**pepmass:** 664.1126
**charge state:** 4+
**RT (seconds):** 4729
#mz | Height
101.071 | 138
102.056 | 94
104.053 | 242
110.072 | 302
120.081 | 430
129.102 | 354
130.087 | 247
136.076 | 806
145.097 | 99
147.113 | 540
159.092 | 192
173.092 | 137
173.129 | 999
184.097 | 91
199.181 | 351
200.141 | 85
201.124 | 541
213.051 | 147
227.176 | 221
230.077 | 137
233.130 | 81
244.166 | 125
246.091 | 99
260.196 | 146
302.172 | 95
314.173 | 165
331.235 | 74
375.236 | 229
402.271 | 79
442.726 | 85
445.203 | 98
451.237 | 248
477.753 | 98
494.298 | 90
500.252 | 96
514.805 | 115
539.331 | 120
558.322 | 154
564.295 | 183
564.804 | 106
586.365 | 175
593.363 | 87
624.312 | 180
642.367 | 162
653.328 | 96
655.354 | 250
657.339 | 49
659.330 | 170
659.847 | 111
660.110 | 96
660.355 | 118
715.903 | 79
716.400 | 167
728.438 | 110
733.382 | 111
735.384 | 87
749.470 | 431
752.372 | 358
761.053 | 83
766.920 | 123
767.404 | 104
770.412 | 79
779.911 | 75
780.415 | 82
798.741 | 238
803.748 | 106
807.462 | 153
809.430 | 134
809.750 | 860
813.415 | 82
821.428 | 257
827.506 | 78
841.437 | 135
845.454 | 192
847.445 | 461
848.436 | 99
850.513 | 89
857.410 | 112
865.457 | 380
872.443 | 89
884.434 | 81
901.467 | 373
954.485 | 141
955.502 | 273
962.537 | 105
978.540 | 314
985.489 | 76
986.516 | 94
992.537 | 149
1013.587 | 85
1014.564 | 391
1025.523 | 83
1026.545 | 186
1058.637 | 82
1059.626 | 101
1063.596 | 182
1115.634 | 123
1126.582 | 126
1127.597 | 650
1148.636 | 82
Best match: LLLPRGGSPHSPAWNGYTPLHIAAK
Reliability: 90%
Molecular formula: C123H189N35O31; Precursor mass error: -2.9 ppm; Intensity explained: 36%; Backbone bonds with an ion: 12 of 24; Source protein: Ankyrin-1 (Ank1, Q02357); Observed mass: 2652.421 Da; Stretches of unproven order: L3-H10, P12-A13, W14-G16, P19-L20
Fragment assignments: {"y23³⁺": 809.750, "Y immonium": 136.076, "y2-NH3": 201.124, "y1": 147.113, "y24³⁺": 847.445, "y7": 749.470, "y1-H2O": 129.102, "a2": 199.181, "H immonium": 110.072, "y1-NH3": 130.087, "y7²⁺": 375.236, "b2": 227.176, "W immonium": 159.092, "b13²⁺": 642.367, "b11²⁺": 558.322, "b21²⁺": 1126.582, "b11": 1115.634, "y5": 539.331, "b10²⁺": 514.805, "y3²⁺": 145.097, "y8": 850.513, "y9": 1013.587, "y2-H2O": 200.141, "y15²⁺": 813.415, "y4": 402.271}
Probable second peptide in the scan: TVTAM[+15.9949]DVVYALK, charge 2, m/z 663.86; its peaks: y2 260.196, b3 302.172, y3 331.235, y4 494.298, y5 593.363, y7 807.462

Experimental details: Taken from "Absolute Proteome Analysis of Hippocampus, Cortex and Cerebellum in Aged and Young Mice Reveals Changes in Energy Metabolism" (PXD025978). Sample species: Mus musculus. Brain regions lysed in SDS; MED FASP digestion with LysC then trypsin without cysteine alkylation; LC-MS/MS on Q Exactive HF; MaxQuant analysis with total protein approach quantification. Conditions of this sample: strain: C57BL/10J; extract: SDS lysate, MED FASP LysC and trypsin digest. Protease for the digest: trypsin. The peptide ions were fragmented by HCD; the mass spectrometer was Q Exactive HF.